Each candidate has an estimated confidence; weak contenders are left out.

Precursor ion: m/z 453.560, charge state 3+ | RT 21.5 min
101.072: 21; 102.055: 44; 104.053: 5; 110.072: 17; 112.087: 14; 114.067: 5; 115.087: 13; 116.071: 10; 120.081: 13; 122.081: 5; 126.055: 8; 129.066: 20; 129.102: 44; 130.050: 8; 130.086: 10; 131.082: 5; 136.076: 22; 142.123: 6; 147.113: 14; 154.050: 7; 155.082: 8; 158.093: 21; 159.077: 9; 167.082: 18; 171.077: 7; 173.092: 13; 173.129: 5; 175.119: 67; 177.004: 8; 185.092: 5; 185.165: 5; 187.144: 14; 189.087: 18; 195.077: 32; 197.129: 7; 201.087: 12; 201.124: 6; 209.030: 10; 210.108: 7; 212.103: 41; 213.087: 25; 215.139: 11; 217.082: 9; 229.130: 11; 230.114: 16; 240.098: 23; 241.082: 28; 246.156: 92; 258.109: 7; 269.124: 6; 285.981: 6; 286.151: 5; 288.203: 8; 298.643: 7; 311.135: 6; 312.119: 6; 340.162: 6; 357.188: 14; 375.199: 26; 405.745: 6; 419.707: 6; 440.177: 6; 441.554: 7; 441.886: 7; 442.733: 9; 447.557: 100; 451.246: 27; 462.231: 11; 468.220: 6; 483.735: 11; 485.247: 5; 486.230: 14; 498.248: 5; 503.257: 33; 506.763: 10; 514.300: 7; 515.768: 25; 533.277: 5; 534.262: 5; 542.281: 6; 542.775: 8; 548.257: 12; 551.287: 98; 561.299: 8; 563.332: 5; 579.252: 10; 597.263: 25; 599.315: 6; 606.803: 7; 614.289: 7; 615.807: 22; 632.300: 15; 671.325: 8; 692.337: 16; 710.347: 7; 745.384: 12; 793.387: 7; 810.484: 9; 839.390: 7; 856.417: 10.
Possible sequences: {"QEAERLEQEAR": 0.99}
Modified residues: none
Explained intensity: 60%
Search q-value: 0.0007
Measured neutral mass: 1357.658 Da
Residues whose order the peaks leave open: none
Interpreted peaks:
101.072 a1
102.055 E immonium
112.087 R-NH3 immonium
158.093 y1-NH3
173.092 int EA-CO
175.119 y1
201.087 int EA
229.130 y2-NH3
230.114 a2
240.098 b2-H2O
241.082 b2-NH3
246.156 y2
258.109 b2
286.151 int ER
298.643 b5-H2O++
311.135 b3-H2O
312.119 b3-NH3
357.188 y3-H2O
375.199 y3
419.707 b7-H2O++
440.177 b4-H2O
442.733 y7-NH3++
447.557 precursor-H2O+++
451.246 y7++
483.735 b8-H2O++
485.247 y4-H2O
486.230 y4-NH3
503.257 y4
506.763 y8-H2O++
515.768 y8++
542.281 y9-H2O++
542.775 y9-NH3++
548.257 b9-H2O++
551.287 y9++
597.263 b5-NH3
606.803 y10-H2O++
614.289 b5
615.807 y10++
632.300 y5
710.347 b6-NH3
745.384 y6
839.390 b7-NH3
856.417 b7

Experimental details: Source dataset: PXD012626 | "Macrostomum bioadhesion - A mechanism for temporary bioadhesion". Species sampled: Macrostomum lignano. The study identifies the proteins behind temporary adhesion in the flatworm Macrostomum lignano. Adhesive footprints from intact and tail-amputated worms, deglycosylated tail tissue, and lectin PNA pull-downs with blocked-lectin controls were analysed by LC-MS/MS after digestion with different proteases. Sample conditions: strain: DV1. Proteins were proteolysed with trypsin. Instrument: Q Exactive; fragmentation: HCD.